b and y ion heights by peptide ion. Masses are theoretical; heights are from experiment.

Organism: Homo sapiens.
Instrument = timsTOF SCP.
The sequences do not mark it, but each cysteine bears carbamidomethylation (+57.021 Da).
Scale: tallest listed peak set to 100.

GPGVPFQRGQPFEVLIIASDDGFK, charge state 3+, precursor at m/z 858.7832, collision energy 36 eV
	311.1714,80% = b(4)+
	408.2242,90% = b(5)+
	483.2505,40% = y(9)++
	555.2925,75% = b(6)+
	581.2566,40% = y(5)+
	634.8304,76% = b(12)++
	668.2886,66% = y(6)+
	683.3511,48% = b(7)+
	699.3517,68% = b(13)++
	739.3257,65% = y(7)+
	748.8859,68% = b(14)++
	775.9087,72% = y(14)++
	805.4279,78% = b(15)++
	852.4098,31% = y(8)+
	965.4938,45% = y(9)+
	997.5466,73% = b(19)++
	1024.5323,100% = b(10)+
	1078.5779,85% = y(10)+
	1132.5891,16% = y(20)++

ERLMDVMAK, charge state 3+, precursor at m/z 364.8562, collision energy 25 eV
	286.1510,61% = b(2)+
	349.1904,100% = y(3)+
	399.2350,45% = b(3)+
	448.2588,38% = y(4)+
	563.2858,51% = y(5)+
	645.3025,60% = b(5)+
	744.3709,38% = b(6)+

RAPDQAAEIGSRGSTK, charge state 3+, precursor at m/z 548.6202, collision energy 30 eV
	284.6455,100% = b(5)++
	320.1641,83% = b(6)++
	346.6879,53% = y(7)++
	355.6826,53% = b(7)++
	403.2299,43% = y(8)++
	420.2039,76% = b(8)++
	440.2252,59% = b(4)+
	467.7513,79% = y(9)++
	503.2698,55% = y(10)++
	538.7884,78% = y(11)++
	548.3151,38% = y(5)+
	568.2838,53% = b(5)+
	635.3471,48% = y(6)+
	639.3209,57% = b(6)+
	692.3686,82% = y(7)+
	698.8500,57% = b(14)++
	708.8575,50% = y(14)++
	710.3580,69% = b(7)+
	744.3761,38% = y(15)++
	749.3738,65% = b(15)++
	805.4526,70% = y(8)+
	839.4006,57% = b(8)+
	934.4952,33% = y(9)+
	1005.5323,33% = y(10)+

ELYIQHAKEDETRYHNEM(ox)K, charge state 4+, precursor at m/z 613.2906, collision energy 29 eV
	294.1482,81% = y(2)+
	537.2337,73% = y(4)+
	547.7560,100% = y(8)++
	833.8781,83% = y(13)++
	966.4369,99% = y(15)++

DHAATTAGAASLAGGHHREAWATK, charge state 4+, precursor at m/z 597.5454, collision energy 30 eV
	253.0931,51% = b(2)+
	319.1976,12% = y(3)+
	324.1302,33% = b(3)+
	363.1643,47% = b(8)++
	395.1674,38% = b(4)+
	398.6828,55% = b(9)++
	434.2014,50% = b(10)++
	496.2150,26% = b(5)+
	499.7620,49% = y(8)++
	505.2769,25% = y(4)+
	534.2595,16% = b(12)++
	568.2914,35% = y(9)++
	576.3140,23% = y(5)+
	596.8021,100% = y(10)++
	597.2627,23% = b(6)+
	625.3129,32% = y(11)++
	660.8314,46% = y(12)++
	668.2998,30% = b(7)+
	717.3735,45% = y(13)++
	725.3213,70% = b(8)+
	760.8895,69% = y(14)++
	796.3584,29% = b(9)+
	796.4080,33% = y(15)++
	831.9266,39% = y(16)++
	860.4373,36% = y(17)++
	895.9559,34% = y(18)++
	954.4276,25% = b(11)+

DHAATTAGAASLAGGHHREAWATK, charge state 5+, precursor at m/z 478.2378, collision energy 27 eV
	253.0931,37% = b(2)+
	319.1976,30% = y(3)+
	324.1302,34% = b(3)+
	363.1643,71% = b(8)++
	395.1674,57% = b(4)+
	496.2150,52% = b(5)+
	505.2769,62% = y(4)+
	597.2627,36% = b(6)+
	625.3129,66% = y(11)++
	660.8314,100% = y(12)++
	668.2998,22% = b(7)+
	717.3735,46% = y(13)++
	725.3213,39% = b(8)+
	760.8895,67% = y(14)++
	998.5167,36% = y(8)+